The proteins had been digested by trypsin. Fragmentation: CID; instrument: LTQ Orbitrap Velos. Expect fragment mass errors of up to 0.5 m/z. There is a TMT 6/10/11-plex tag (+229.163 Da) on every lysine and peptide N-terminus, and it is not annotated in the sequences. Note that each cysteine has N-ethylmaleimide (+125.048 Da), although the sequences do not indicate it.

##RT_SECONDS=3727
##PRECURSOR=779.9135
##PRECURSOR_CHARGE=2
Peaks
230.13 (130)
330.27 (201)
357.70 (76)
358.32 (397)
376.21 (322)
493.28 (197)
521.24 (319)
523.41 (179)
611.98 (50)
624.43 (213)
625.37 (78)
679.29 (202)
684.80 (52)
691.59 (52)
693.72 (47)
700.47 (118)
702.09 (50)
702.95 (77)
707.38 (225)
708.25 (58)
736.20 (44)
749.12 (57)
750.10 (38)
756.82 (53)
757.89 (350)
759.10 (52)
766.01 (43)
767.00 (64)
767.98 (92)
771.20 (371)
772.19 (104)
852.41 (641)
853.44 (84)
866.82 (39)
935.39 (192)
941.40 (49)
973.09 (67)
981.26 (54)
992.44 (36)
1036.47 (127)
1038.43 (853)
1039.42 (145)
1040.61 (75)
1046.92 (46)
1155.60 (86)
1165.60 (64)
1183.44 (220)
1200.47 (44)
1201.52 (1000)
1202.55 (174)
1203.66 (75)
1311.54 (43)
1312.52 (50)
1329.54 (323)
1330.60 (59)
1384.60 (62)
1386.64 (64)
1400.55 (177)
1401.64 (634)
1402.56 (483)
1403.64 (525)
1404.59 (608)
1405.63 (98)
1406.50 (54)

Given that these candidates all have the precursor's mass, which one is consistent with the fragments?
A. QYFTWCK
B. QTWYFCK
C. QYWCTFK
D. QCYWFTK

Result: C, QYWCTFK. Matched b and y fragment ions: 6 for A, 4 for B, 12 for C and 8 for D.

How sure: 0.99
What each peak is: y(1) = 376.21 | y(2) = 523.41 | y(3) = 624.43 | y(4) = 852.41 | y(5) = 1038.43 | y(6) = 1201.52 | b(2) = 521.24 | b(3) = 707.38 | b(4) = 935.39 | b(5) = 1036.47 | b(6) = 1183.44 | b(6)-H2O = 1165.60 | a(1) = 330.27 | a(2) = 493.28 | a(3) = 679.29 | a(6) = 1155.60 | b(1) or y(1)-H2O = 358.32 | prec-H2O²⁺ = 771.20 | y(3)+i = 625.37 | b(3)+i = 708.25 | y(4)+i = 853.44 | y(5)+i = 1039.42 | y(6)+i = 1202.55